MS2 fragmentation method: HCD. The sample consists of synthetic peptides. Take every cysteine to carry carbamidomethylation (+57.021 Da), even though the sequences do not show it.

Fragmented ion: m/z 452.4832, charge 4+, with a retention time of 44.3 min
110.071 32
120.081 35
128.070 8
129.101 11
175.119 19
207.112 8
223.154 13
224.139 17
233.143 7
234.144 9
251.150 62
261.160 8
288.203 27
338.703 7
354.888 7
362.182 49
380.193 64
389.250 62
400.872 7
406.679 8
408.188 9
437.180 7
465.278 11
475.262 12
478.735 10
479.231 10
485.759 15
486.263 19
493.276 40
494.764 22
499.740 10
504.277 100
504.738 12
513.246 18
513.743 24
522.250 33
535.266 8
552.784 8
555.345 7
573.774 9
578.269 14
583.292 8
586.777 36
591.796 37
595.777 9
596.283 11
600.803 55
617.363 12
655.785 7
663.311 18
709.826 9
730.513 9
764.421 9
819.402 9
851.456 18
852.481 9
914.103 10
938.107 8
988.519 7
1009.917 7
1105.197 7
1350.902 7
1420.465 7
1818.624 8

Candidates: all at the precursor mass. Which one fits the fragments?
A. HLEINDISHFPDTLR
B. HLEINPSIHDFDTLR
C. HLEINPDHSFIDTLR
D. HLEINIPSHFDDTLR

Chosen: C (HLEINPDHSFIDTLR). b and y ions matched to peaks: 10 for A, 10 for B, 19 for C and 10 for D.

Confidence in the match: 99%
Explained peaks: imm(H) = 110.07; imm(F) = 120.08; y1 = 175.12; a2 = 223.15; b2-H2O = 233.14; b2 = 251.15; internal FI = 261.16; y2 = 288.20; b3-H2O = 362.18; b3 = 380.19; y3 = 389.25; y10(3+) = 400.87; internal PDHS = 437.18; a4 = 465.28; b4-H2O = 475.26; b8(2+) = 478.74; y8-H2O(2+) = 485.76; y4-H2O = 486.26; b4 = 493.28; y8(2+) = 494.76; y4 = 504.28; b9-H2O(2+) = 513.25; b9-NH3(2+) = 513.74; b9(2+) = 522.25; b10-H2O(2+) = 586.78; y10-H2O(2+) = 591.80; b10(2+) = 595.78; b10(2+) 13C = 596.28; y10(2+) = 600.80; y5 = 617.36; b12(2+) = 709.83; y6 = 764.42; b7 = 819.40; y7 = 851.46; y8 = 988.52